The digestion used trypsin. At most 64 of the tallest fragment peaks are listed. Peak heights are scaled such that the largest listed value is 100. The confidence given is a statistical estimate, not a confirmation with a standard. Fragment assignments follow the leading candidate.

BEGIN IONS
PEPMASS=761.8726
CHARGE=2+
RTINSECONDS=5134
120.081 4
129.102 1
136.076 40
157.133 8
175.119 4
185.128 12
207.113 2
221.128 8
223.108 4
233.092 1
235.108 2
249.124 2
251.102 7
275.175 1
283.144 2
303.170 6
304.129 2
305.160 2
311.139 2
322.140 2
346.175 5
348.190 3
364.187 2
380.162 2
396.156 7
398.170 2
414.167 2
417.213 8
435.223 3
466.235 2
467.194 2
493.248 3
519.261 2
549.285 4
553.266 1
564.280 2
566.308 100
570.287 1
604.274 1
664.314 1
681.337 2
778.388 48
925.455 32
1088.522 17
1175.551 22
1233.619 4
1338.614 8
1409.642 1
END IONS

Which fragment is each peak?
{"y(1) +R": 175.119, "y(4) +PFF": 566.308, "y(5) +D": 681.337, "y(6) +P": 778.388, "y(7) +F": 925.455, "y(8) +Y": 1088.522, "y(9) +S": 1175.551, "y(10) +Y": 1338.614, "y(11) +A": 1409.642, "b(2) +LA": 185.128, "b(3) +Y": 348.190, "b(4) +S": 435.223, "y(2)-NH3": 305.160, "y(4)-NH3": 549.285, "y(5)-NH3": 664.314, "b(4)-H2O": 417.213, "a(2)": 157.133, "internal-AY-CO": 207.113, "internal-YS-CO": 223.108, "internal-YS-H2O": 233.092, "internal-AY": 235.108, "internal-YS": 251.102, "internal-YF-CO": 283.144, "internal-AYS-H2O": 304.129, "internal-YF": 311.139, "internal-AYS": 322.140, "internal-SYF-H2O": 380.162, "internal-YSY-H2O": 396.156, "internal-SYF": 398.170, "internal-YSY": 414.167, "internal-PDPFF": 604.274, "imm. F": 120.081, "imm. Y": 136.076}

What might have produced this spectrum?
LAYSYFPDPFFR [0.99]

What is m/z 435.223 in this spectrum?
m/z 435.223 = b(4); the first 4 residues (LAYS), charge 1+.

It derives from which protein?
Uncharacterized protein (SMACR_05836, A0A8S8ZFT8), residues 258 to 269.